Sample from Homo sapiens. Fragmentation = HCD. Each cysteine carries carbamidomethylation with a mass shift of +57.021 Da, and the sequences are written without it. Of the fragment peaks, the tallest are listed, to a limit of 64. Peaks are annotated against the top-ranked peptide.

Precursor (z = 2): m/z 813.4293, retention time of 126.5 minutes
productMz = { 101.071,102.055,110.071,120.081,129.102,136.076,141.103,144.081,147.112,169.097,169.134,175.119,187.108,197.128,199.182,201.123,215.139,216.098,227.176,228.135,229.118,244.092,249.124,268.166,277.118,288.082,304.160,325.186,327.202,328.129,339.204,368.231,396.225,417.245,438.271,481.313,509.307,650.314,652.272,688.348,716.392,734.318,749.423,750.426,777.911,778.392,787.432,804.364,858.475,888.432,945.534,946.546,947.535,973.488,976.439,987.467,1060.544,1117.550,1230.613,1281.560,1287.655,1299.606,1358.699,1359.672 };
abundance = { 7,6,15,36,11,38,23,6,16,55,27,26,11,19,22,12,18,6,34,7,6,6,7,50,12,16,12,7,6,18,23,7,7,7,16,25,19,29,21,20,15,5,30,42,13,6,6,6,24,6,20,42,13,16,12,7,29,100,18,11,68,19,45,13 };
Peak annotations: 101.071 immonium Q | 102.055 immonium E | 141.103 a2 | 169.097 b2 | 169.134 int(PV-CO) | 175.119 y1 | 197.128 int(PV) | 228.135 int(VAG) | 268.166 b3 | 304.160 y2 | 325.186 int(PVAG) | 339.204 b4 | 368.231 a5 | 396.225 b5 | 417.245 y3 | 438.271 int(PVAGL) | 481.313 a6 | 509.307 b6 | 777.911 y15^2 | 787.432 y6 | 858.475 y7 | 973.488 y8 | 1117.550 y10 | 1287.655 y12 | 1358.699 y13
Candidate sequences: {"APVAGLGSDAELQIER": 0.99}
Monoisotopic mass: 1624.8420 Da | Precursor mass error: +1.2 ppm | Backbone bonds with an ion: 12 of 15 | From protein: Peptidyl-prolyl cis-trans isomerase FKBP9 (FKBP9, O95302) | Position in protein: 25-40 | Protein's organism: Homo sapiens | Measured neutral mass: 1624.844 Da | Stretches of unproven order: G7-S8, E11-Q13